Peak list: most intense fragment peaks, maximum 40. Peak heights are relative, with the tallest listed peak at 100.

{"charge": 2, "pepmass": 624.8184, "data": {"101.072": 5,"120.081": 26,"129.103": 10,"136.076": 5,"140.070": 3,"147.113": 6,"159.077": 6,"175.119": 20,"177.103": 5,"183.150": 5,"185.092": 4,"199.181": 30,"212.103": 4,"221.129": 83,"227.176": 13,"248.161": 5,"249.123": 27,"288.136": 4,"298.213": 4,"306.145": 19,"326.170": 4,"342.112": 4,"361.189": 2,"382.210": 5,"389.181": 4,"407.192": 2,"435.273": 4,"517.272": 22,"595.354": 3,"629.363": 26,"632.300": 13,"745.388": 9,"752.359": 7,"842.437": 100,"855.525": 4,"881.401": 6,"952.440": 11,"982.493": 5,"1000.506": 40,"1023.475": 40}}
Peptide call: TFGTPLDINDR, very likely, 90%
Chemical formula: C54H85N15O19
Theoretical neutral mass: 1247.6146 Da
Precursor error: +6.1 ppm
Backbone bonds with an ion: 7 of 10
Source protein: Methyltransferase (BJF96_g680, A0A2J8DJ77)
Protein positions: 196-206
Species: Verticillium dahliae
Order taken from the database: T1-F2, I8-D10
Peaks accounted for: immonium F = 120.08; internal GT = 159.08; y1 = 175.12; a2 = 221.13; b2 = 249.12; b3-H2O = 288.14; b3 = 306.15; internal PLD = 326.17; b4-H2O = 389.18; b4 = 407.19; y4 = 517.27; y5 = 632.30; y6 = 745.39; y7 = 842.44; y9-H2O = 982.49; y9 = 1000.51

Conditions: Sample origin: Verticillium dahliae JR2. Conditions of this sample: strain: JR2; material: mycelium; medium: potato dextrose medium; time: 72 h growth; extract: GFP-Trap affinity pull-down. Cleavage enzyme: trypsin. Acquisition instrument: Q Exactive HF. These are deconvoluted peaks, so an ion of higher charge, the precursor included, can appear at its 1+ m/z.